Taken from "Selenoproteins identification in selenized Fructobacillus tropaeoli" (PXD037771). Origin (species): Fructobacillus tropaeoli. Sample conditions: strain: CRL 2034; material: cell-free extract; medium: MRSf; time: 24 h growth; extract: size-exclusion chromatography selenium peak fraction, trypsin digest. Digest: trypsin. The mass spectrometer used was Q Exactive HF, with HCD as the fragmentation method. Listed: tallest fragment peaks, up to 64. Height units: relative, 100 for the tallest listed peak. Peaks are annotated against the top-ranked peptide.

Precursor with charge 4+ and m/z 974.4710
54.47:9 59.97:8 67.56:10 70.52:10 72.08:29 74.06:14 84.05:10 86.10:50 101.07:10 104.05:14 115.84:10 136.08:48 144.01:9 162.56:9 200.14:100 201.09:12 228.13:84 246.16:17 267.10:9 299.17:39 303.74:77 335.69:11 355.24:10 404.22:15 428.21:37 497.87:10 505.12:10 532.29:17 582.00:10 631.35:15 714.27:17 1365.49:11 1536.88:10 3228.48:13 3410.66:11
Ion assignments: 72.08 [immonium V]; 74.06 [immonium T]; 84.05 [immonium E-H2O]; 86.10 [immonium L/I]; 101.07 [immonium Q]; 104.05 [immonium M]; 136.08 [immonium Y]; 200.14 [a2]; 201.09 [int(AE)]; 228.13 [b2]; 246.16 [y2]; 299.17 [b3]; 404.22 [y4]; 428.21 [b4]; 532.29 [y5]; 631.35 [y6]
Peptide candidates:
1) NIAEPTMAYQGTQATSAVELYEMAYASTGLTVQSAAR (0.60)
Observed mass: 3893.855 Da